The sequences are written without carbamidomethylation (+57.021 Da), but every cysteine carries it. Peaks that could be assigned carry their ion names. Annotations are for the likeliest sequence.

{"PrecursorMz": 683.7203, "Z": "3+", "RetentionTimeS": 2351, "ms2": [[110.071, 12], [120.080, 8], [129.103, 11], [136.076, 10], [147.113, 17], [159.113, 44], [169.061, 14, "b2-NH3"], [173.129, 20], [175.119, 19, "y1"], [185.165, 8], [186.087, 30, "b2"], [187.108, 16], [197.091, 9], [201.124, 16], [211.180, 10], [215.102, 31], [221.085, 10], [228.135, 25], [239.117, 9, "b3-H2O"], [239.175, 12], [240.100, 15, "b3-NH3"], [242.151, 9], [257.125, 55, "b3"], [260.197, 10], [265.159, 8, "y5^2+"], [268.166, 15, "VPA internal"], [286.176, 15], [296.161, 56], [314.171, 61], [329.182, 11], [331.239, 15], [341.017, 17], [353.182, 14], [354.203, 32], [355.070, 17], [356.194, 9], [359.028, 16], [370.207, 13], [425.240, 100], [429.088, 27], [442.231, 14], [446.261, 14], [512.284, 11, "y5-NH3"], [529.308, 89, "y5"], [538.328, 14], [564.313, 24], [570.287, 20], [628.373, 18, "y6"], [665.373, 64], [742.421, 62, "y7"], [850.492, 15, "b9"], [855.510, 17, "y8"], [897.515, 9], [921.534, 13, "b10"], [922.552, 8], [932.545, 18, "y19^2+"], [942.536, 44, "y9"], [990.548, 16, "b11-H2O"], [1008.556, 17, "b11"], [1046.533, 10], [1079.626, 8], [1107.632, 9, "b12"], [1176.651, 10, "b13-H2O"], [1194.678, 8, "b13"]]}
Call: GQAAGRPLVASVSLNVPASVR (0.99)
Modifications: none; Calculated monoisotopic mass: 2048.1491 Da; Precursor error: -4.9 ppm; Organism: Bos taurus

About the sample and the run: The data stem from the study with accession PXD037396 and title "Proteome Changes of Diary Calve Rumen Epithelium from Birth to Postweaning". Organism(s): Bos taurus. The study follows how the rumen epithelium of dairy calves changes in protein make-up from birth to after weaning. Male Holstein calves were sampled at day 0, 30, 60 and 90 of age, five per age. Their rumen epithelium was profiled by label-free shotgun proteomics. The sample: strain: Holstein; material: rumen epithelium. The proteins had been digested by trypsin. MS2 spectra: HCD, acquired on Q Exactive HF.